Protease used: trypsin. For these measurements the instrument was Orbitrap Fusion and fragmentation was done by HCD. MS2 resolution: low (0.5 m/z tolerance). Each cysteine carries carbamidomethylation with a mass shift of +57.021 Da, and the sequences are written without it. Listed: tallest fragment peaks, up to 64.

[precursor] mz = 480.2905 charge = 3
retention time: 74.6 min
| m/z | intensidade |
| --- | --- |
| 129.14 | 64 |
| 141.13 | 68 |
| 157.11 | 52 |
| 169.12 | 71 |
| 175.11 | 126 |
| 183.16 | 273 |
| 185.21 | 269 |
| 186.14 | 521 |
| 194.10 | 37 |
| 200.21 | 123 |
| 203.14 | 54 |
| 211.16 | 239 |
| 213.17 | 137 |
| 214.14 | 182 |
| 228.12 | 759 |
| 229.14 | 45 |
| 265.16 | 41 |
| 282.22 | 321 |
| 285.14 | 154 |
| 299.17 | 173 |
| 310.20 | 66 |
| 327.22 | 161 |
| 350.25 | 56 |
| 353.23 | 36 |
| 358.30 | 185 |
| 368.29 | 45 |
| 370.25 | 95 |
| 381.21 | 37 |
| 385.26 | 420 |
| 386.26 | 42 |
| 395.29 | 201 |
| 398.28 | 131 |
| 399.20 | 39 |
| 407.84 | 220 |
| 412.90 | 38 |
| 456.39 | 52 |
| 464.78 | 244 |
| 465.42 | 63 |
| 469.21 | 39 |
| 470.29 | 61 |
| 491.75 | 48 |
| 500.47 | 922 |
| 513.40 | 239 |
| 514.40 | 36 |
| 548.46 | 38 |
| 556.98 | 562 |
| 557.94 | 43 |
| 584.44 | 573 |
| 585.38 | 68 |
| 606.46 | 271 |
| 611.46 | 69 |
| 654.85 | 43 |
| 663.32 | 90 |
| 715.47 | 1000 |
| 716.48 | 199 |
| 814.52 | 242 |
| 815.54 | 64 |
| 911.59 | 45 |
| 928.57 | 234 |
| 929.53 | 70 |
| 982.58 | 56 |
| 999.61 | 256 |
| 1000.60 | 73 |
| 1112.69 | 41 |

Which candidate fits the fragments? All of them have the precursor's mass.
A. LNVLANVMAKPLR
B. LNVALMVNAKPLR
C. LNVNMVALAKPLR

Answer: A
Matches among the b and y ions: 18 for A, 14 for B and 10 for C.

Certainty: 99%
Peak assignments: 157.11 [y1-H2O]; 175.11 [y1]; 200.21 [a2]; 211.16 [b2-NH3]; 228.12 [b2]; 299.17 [a3]; 327.22 [b3]; 358.30 [y6++]; 368.29 [y3-NH3]; 385.26 [y3]; 386.26 [y3 13C]; 407.84 [y7++]; 464.78 [y8++]; 500.47 [y9++]; 513.40 [y4]; 514.40 [y4 13C]; 556.98 [y10++]; 584.44 [y5]; 585.38 [y5 13C]; 606.46 [y11++]; 663.32 [y12++]; 715.47 [y6]; 716.48 [y6 13C]; 814.52 [y7]; 815.54 [y7 13C]; 911.59 [y8-NH3]; 928.57 [y8]; 929.53 [y8 13C]; 982.58 [y9-NH3]; 999.61 [y9]; 1000.60 [y9 13C]; 1112.69 [y10]